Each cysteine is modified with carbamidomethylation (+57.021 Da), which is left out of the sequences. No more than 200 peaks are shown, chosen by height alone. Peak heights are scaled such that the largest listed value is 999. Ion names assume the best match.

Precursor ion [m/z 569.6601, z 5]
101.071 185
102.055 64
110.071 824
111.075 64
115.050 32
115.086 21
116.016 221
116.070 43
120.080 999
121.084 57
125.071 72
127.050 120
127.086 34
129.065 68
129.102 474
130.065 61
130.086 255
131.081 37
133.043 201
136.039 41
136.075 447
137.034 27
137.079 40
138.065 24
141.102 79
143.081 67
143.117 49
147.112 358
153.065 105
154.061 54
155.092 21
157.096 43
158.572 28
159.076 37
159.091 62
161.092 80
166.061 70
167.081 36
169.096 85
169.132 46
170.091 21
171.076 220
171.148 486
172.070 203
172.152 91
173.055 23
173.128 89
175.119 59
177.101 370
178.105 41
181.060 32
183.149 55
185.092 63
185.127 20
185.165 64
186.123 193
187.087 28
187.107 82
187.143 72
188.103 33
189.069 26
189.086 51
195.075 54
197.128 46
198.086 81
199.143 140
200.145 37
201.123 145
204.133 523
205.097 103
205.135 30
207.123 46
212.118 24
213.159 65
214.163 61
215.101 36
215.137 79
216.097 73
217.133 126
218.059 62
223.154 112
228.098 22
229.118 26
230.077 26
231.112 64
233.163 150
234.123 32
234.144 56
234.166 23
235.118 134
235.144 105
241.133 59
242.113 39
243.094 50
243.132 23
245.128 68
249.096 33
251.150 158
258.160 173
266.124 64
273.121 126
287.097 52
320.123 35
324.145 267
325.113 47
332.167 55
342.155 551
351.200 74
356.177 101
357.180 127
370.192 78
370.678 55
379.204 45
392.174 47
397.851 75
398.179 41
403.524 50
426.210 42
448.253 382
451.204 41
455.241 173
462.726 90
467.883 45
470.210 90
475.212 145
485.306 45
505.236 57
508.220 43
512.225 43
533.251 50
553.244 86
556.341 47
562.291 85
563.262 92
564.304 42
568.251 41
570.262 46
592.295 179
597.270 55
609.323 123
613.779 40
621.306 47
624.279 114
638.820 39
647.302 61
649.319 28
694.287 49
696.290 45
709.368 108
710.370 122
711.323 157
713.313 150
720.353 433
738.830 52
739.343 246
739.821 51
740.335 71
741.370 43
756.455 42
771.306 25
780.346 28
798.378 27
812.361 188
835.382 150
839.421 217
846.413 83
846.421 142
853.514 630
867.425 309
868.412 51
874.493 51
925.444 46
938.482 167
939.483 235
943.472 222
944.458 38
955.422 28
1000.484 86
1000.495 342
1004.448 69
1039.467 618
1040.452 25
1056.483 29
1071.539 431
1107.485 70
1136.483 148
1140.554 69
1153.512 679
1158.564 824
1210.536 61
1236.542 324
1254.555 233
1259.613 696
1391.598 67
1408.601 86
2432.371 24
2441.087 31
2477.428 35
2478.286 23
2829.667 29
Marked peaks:
mz,ion
101.071,immonium Q
110.071,immonium H
111.075,immonium H 13C
120.080,immonium F
121.084,immonium F 13C
129.065,int. AG
129.102,y1-H2O
130.086,y1-NH3
131.081,int. SA-CO
133.043,immonium C(cam)
147.112,y1
159.076,int. SA
161.092,int. TS-CO
171.076,int. TS-H2O
172.070,int. NG
173.055,int. GD
177.101,a2
178.105,a2 13C
186.123,y2-H2O
187.087,b2-H2O
187.107,y2-NH3
188.103,int. NT-CO
189.086,int. TS
198.086,int. NT-H2O
204.133,y2
205.097,b2
205.135,y2 13C
207.123,int. PH-CO
216.097,int. NT
217.133,int. PF-CO
218.059,int. GC
223.154,int. HI-CO
230.077,int. DN
235.118,int. PH
245.128,int. PF
251.150,int. HI
266.124,int. HQ
273.121,int. TNG
287.097,int. GDN
320.123,int. FGD
324.145,b3-H2O
342.155,b3
351.200,y3
379.204,int. IHQ
448.253,y4
455.241,b4
462.726,b8^2
470.210,int. HQFG
562.291,y5
564.304,a5
592.295,b5
621.306,y12-H2O^2
709.368,y6
713.313,b13^2
720.353,b6
738.830,y14^2
839.421,a7
846.421,y7
867.425,b7
943.472,y8
1000.495,y9
1039.467,b9
1071.539,y10
1136.483,b10-NH3
1140.554,y11-H2O
1153.512,b10
1158.564,y11
1236.542,b11-H2O
1254.555,b11
1259.613,y12
1408.601,b13-NH3
Proposed peptides:
1. GFHIHQFGDNTNGCTSAGPHFNPFGK: very high, 99%
Mods: only the fixed ones; Chemical formula: C126H174N38O37S; Monoisotopic mass: 2843.2623 Da; Bonds covered: 24 of 25; Source protein: Superoxide dismutase [Cu-Zn] (DASC09_023570, A0AAV5QKD6); Precursor neutral mass: 2843.264 Da; Residues whose order the peaks leave open: G1-F2

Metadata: Digestion was done with trypsin. MS used: Q Exactive. Fragment peaks have been charge-reduced to 1+ wherever their charge could be determined.